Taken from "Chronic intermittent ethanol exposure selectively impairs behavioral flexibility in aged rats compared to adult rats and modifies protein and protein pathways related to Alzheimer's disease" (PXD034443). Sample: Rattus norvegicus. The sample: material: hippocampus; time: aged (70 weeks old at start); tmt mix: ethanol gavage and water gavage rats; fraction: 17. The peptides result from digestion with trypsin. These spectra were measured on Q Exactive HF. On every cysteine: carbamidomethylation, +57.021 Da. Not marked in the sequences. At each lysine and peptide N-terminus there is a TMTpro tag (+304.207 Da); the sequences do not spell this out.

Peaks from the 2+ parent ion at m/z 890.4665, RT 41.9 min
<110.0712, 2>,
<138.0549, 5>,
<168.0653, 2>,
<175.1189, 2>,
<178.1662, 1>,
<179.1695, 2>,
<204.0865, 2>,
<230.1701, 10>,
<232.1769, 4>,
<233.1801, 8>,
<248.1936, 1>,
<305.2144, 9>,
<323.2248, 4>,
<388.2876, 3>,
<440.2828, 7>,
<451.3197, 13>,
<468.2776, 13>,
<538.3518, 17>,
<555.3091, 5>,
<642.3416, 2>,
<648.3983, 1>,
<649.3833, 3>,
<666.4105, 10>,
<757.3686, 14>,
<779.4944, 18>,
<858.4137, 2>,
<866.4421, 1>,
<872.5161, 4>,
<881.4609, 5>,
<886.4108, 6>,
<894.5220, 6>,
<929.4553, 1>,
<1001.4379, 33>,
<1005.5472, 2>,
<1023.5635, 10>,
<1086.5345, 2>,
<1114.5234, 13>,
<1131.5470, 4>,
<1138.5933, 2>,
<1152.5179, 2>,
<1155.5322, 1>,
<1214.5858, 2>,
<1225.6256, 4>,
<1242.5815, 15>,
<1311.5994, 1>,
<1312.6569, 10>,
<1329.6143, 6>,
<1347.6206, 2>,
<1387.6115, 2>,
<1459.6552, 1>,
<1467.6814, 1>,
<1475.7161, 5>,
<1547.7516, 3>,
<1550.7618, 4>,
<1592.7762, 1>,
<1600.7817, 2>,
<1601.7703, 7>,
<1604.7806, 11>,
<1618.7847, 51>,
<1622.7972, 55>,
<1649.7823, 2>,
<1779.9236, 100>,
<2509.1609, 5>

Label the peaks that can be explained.
451.3197 is y1 | 538.3518 is y2 | 666.4105 is y3 | 779.4944 is y4 | 894.5220 is y5 | 1023.5635 is y6 | 1138.5933 is y7 | 1225.6256 is y8 | 1312.6569 is y9 | 468.2776 is b1 | 555.3091 is b2 | 642.3416 is b3 | 757.3686 is b4 | 886.4108 is b5 | 1001.4379 is b6 | 1114.5234 is b7 | 1242.5815 is b8 | 1329.6143 is b9 | 648.3983 is y3-18 | 649.3833 is y3-17 | 1005.5472 is y6-18 | 1311.5994 is b9-18 | 440.2828 is a1 | 858.4137 is a5 | 1086.5345 is a7 | 1214.5858 is a8 | 881.4609 is prec-18^2 | 1779.9236 is prec | 305.2144 is whole tag

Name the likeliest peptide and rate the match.
YSSDEDLQSK
Confidence in the match: 99%
Other contenders: none found

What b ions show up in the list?
b1, b2, b3, b4, b5, b6, b7, b8 and b9.

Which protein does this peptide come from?
Allograft inflammatory factor 1 (Aif1, P55009), residues 37 to 46.

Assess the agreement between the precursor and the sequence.
Calculated m/z: 890.4665; error: +0.1 ppm.